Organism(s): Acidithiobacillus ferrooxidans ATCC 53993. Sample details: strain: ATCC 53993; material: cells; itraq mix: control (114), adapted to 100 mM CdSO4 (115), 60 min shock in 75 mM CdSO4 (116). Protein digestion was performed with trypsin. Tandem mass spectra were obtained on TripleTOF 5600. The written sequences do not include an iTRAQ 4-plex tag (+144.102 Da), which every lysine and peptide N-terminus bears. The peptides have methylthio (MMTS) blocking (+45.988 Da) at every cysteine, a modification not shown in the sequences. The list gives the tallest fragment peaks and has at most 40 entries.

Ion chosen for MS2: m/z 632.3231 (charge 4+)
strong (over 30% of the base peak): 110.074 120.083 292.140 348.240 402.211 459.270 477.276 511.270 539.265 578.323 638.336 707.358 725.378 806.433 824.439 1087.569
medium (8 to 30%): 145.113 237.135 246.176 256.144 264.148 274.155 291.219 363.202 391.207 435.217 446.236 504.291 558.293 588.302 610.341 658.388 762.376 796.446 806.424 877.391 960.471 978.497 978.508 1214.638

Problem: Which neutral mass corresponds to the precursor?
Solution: 2525.263 Da, obtained as 4 × (m/z − 1.00728).

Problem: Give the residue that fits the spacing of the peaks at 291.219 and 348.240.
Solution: That is a gap of 57.021, so it matches glycine (G) (residue mass 57.021).

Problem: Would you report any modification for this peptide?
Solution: No, nothing to report.

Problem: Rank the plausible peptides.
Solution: EQHVSVPGHVIEEDTFTEGK - very strong

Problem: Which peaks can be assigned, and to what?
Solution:
m/z 110.07: imm. H
m/z 120.08: imm. F
m/z 237.14: int HV
m/z 274.16: b_1
m/z 291.22: y_1
m/z 292.14: int PGH
m/z 348.24: y_2
m/z 363.20: y_5^2+
m/z 391.21: int VPGH
m/z 402.21: b_2
m/z 459.27: y_3-18
m/z 477.28: y_3
m/z 504.29: int PGHVI
m/z 511.27: a_3
m/z 539.27: b_3
m/z 558.29: b_9^2+
m/z 578.32: y_4
m/z 610.34: a_4
m/z 638.34: b_4
m/z 707.36: b_5-18
m/z 725.38: b_5
m/z 796.45: a_6
m/z 806.42: b_6-18
m/z 824.44: b_6
m/z 978.51: b_8
m/z 1214.64: b_10